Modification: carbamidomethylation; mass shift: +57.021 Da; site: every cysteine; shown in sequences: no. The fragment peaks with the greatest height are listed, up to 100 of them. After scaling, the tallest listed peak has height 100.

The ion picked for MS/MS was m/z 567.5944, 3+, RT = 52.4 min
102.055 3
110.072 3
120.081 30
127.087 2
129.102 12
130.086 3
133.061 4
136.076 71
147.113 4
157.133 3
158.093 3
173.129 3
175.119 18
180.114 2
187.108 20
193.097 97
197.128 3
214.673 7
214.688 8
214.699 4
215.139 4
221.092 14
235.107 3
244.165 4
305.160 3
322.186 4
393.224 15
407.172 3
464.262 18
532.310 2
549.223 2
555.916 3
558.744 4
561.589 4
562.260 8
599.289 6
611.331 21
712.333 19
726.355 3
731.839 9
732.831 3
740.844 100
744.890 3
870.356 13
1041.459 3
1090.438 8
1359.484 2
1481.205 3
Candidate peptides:
  GYGPERGEEDFAAFR (confidence 0.99)
Mods: none; Elemental formula: C75H105N21O25; Error: +1.4 ppm; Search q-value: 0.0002; Protein: Endonuclease 8-like 1 (Neil1, Q8K4Q6); Protein's organism: Mus musculus; Precursor neutral mass: 1699.761 Da
What each peak is: 102.055 [immonium E], 120.081 [immonium F], 136.076 [immonium Y], 158.093 [y(1)-NH3], 175.119 [y(1)], 193.097 [a(2)], 221.092 [b(2)], 305.160 [y(2)-NH3], 322.186 [y(2)], 393.224 [y(3)], 464.262 [y(4)], 561.589 [p-H2O(3+)], 599.289 [y(10)(2+)], 611.331 [y(5)], 712.333 [y(12)(2+)], 726.355 [y(6)], 731.839 [y(13)-H2O(2+)], 740.844 [y(13)(2+)], 1041.459 [y(9)], 1090.438 [b(10)]

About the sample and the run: The sample under study is from Mus musculus. The study seeks RNA-binding proteins that prefer m6A-modified RNA, using a biotinylated RNA bait from a known m6A site in the Dlg4 (PSD-95) mRNA 3'-UTR. Lysates of a mouse hippocampal cell line were pulled down with m6A-RNA, unmodified A-RNA or no RNA, and the eluates were compared by proteomics. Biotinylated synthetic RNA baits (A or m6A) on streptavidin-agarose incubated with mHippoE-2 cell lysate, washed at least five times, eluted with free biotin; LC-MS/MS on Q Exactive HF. The sample: strain: mHippoE-2; material: hippocampal cell line lysate; extract: RNA pulldown, streptavidin-agarose, biotin elution. The proteins underwent trypsin digestion. The mass spectrometer used for acquisition was Q Exactive HF.